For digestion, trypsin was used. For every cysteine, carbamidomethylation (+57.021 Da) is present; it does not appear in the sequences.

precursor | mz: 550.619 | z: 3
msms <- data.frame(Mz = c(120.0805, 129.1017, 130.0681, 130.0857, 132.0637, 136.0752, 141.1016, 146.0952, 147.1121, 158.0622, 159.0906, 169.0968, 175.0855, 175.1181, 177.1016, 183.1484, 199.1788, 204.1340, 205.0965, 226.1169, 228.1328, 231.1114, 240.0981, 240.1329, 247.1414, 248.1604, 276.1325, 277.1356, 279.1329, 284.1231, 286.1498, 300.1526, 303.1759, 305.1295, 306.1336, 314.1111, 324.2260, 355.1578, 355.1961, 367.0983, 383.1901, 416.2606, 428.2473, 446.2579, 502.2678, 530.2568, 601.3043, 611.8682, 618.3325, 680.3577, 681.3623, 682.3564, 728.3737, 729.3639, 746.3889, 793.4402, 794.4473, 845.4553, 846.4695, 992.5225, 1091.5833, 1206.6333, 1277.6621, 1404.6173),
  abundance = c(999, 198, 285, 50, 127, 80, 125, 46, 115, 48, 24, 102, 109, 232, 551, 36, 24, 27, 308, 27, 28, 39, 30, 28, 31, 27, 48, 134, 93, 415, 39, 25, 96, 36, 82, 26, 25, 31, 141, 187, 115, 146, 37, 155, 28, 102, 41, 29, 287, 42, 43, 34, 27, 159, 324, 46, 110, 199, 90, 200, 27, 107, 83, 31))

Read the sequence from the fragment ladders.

With a charge of 3+, the precursor at m/z 550.619 amounts to 1648.835 Da as a neutral molecule.

From the C-terminus, the y series, with water plus one proton (19.018) as its origin:
y1 175.1181: +156.1003 = R
y2 303.1759: +128.0578 = Q
y3 416.2606: +113.0847 = L/I
y 618.3325: +202.0719 = a gap (could be A + M, or D + S, in either order)
y 746.3889: +128.0564 = Q
y 845.4553: +99.0664 = V
y 992.5225: +147.0672 = F
y 1091.5833: +99.0608 = V
y 1277.6621: +186.0788 = a gap (could be W, or A + D, or E + G, in either order)
From: last y ion; to: whole peptide (MH+); difference: 372.18 = a gap, left open

The b ladder begins at 1.007 (a proton) and is read from the N-terminus:
b2 205.0965: +204.0892 = a gap (could be F + G, in either order)
b3 276.1325: +71.0360 = A

Given the precursor mass, the b ion at 276.1325 and the y ion at 1277.6621 break bonds that are 97.06 apart: P

Result: <gap 204.0892>AP<gap 186.0788>VFVQ<gap 202.0719>LQR, incomplete where a mass is shown. Each L may be isoleucine.

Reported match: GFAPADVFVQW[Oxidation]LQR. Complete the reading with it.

204.0892 Da is GF, whose residues add up to 204.090.
186.0788 Da is AD, whose residues add up to 186.064.
202.0719 Da is W[Oxidation], whose residues add up to 202.074.
Calculated mass 1648.836 Da; observed 1648.835 Da.

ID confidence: 90%
Peak labels: 175.1181 y1 | 303.1759 y2 | 416.2606 y3 | 618.3325 y4 | 746.3889 y5 | 845.4553 y6 | 992.5225 y7 | 1091.5833 y8 | 1206.6333 y9 | 1277.6621 y10 | 205.0965 b2 | 276.1325 b3 | 286.1498 y2-NH3 | 601.3043 y4-NH3 | 729.3639 y5-NH3 | 177.1016 a2 | 141.1016 internal-AP-CO | 169.0968 internal-AP | 228.1328 internal-VQ | 240.1329 internal-APA | 247.1414 internal-VF | 284.1231 internal-PAD | 355.1578 internal-APAD | 383.1901 internal-PADV | 530.2568 internal-PADVF | 120.0805 imm(F) | 159.0906 imm(W)